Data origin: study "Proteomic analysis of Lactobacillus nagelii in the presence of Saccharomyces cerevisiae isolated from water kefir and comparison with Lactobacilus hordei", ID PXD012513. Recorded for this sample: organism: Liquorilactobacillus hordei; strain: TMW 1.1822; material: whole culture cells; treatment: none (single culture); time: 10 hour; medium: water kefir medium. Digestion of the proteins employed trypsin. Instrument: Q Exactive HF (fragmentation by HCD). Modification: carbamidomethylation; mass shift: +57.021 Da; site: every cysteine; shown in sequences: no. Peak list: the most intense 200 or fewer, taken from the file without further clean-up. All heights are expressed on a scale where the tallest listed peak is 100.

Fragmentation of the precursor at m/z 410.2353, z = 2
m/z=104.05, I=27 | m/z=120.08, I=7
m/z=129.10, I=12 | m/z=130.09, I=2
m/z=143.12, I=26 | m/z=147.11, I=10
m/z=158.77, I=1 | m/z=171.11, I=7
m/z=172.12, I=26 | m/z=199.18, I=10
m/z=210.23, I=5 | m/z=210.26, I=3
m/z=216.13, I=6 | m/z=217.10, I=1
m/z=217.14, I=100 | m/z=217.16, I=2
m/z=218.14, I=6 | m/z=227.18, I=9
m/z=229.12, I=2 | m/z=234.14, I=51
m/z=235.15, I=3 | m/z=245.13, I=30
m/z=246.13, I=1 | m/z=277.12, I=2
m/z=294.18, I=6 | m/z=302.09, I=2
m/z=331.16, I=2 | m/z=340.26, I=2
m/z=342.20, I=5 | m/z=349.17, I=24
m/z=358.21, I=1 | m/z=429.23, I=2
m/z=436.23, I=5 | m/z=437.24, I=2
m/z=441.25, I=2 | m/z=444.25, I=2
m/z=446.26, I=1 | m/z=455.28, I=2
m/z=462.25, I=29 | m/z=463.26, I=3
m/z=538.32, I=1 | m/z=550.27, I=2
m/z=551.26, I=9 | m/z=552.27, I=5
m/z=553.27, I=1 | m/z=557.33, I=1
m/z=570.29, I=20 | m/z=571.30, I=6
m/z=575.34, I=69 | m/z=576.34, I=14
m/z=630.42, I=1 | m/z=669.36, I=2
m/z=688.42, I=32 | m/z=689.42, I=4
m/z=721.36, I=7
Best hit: MLILDSK
ID confidence: 99%
Mods: none | Chemical formula: C36H66N8O11S | Mass error: -1.4 ppm | Share of listed intensity explained: 75% | Cleavages seen: 6 of 6 | Organism: Liquorilactobacillus hordei
Peak labels: y1 at 147.11, y2 at 234.14, y3 at 349.17, y4 at 462.25, y5 at 575.34, y6 at 688.42, b2 at 245.13, b3 at 358.21, y1-H2O at 129.10, y1-NH3 at 130.09, y2-H2O at 216.13, y3-H2O at 331.16, y4-H2O at 444.25, y5-H2O at 557.33, a2 at 217.14, int(LI-CO) at 199.18, int(LI) at 227.18, int(LD) at 229.12, int(LIL) at 340.26, int(ILD) at 342.20, int(ILDS) at 429.23, immonium M at 104.05, a2 isotope at 218.14, y2 isotope at 235.15, b2 isotope at 246.13, y4 isotope at 463.26, y5 isotope at 576.34, y6 isotope at 689.42